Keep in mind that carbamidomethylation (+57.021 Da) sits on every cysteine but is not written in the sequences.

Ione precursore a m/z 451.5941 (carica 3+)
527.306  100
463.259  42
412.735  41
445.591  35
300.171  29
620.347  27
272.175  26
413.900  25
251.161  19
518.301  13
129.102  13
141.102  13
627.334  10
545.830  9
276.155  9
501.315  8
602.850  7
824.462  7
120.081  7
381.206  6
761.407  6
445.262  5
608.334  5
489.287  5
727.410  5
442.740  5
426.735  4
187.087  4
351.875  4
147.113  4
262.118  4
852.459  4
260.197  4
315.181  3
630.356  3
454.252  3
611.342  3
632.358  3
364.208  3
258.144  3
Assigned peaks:
251.161	y4^2
272.175	y2
300.171	b2
315.181	internal-WK
351.875	y9^3
364.208	y6^2
412.735	y7^2
413.900	y10^3
426.735	b7^2
445.591	precursor-18^3
454.252	y8-18^2
463.259	y8^2
501.315	y4
518.301	y9-18^2
527.306	y9^2
611.342	y10-18^2
620.347	y10^2
630.356	y5
727.410	y6
824.462	y7
852.459	b7
Sequences that fit:
  LWKTPPETKPR, high
PTMs: none | Formula: C63H101N17O16 | Theoretical neutral mass: 1351.7612 Da | Precursor mass error: -0.6 ppm | Intensity explained: 77% | Cleavages seen: 8 of 10 | Measured neutral mass: 1351.760 Da | Residues whose order the peaks leave open: T8-K9, P10-R11

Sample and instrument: The sample: run type: standard. Fragmentation = HCD. Source: synthetic peptides.